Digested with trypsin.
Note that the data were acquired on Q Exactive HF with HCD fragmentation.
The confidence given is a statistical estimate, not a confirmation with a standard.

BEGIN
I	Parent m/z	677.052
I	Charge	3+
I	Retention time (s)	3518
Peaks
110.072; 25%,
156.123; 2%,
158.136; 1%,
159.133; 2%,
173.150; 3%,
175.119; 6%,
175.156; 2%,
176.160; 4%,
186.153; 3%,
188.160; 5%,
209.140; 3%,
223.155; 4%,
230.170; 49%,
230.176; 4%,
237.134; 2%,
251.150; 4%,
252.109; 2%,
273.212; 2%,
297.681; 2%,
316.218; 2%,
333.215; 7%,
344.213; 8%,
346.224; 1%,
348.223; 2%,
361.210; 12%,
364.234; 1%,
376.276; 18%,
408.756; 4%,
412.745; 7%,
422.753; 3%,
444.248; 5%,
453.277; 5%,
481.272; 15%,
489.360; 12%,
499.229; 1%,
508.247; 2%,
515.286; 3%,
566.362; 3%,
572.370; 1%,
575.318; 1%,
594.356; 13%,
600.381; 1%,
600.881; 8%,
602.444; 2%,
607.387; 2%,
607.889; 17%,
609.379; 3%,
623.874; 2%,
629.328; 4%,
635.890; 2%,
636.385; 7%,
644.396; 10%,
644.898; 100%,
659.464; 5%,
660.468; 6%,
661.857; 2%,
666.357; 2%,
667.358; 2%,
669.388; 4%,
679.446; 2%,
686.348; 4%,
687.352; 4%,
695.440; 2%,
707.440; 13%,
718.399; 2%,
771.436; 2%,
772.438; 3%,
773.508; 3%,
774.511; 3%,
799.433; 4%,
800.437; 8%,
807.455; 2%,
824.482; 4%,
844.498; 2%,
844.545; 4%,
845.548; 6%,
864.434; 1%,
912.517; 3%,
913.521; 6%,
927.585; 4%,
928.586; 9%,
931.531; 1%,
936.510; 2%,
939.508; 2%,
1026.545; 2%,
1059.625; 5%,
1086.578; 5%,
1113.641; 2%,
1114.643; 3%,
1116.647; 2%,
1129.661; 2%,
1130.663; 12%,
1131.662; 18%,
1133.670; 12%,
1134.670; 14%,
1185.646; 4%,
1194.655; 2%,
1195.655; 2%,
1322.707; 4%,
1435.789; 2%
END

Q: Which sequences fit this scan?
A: [+229.1629]-NHLLHVFDEYK[+229.1629]R
Certainty: 99%

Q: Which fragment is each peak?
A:
- y1 +R, 175.119
- y3 +YK[+229.1629], 695.440
- y3(2+), 348.223
- y4 +E, 824.482
- y4(2+), 412.745
- y5 +D, 939.508
- y6 +F, 1086.578
- y7 +V, 1185.646
- y8 +H, 1322.707
- y8(2+), 661.857
- y9 +L, 1435.789
- y9(2+), 718.399
- b1 +[+229.1629]-N, 344.213
- b2 +H, 481.272
- b3 +L, 594.356
- b3(2+), 297.681
- b4 +L, 707.440
- b5 +H, 844.498
- b5(2+), 422.753
- y4-17, 807.455
- a1, 316.218
- a2, 453.277
- a3, 566.362
- a4, 679.446
- int. HLL, 364.234
- int. HVFD, 499.229
- H immonium, 110.072
- whole tag, 230.170
Further peaks fit a co-eluting peptide: [+229.1629]-MM[+15.9949]ANGILK[+229.1629] (2+), giving y1 376.276, y2 489.360, b2 508.247, y3 602.444, y4 659.464, y5 773.508, y6 844.545